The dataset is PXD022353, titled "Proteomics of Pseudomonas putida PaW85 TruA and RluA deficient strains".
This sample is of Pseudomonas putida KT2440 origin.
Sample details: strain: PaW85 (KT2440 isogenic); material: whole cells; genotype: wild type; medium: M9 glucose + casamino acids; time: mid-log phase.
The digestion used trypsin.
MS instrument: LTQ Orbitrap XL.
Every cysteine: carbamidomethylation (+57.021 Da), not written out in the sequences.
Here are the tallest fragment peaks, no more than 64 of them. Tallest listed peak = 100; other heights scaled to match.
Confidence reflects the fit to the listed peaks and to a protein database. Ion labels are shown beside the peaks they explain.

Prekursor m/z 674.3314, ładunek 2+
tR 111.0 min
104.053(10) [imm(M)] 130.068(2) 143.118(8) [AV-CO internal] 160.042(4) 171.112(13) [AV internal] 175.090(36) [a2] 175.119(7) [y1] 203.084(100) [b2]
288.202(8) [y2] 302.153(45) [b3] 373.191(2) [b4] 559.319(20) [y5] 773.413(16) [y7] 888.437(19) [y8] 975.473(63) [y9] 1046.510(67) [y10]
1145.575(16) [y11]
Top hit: MAVASDVDAAELR (near certain, 99%)
Modified residues: none
Chemical formula: C55H94N16O21S
Precursor error: -1.3 ppm
Protein: Pyrroline-5-carboxylate reductase (proI, Q88CT5)
Protein positions: 214-226
Species: Pseudomonas putida
Precursor neutral mass: 1346.648 Da
Stretches of unproven order: M1-A2, V7-D8, A9-E11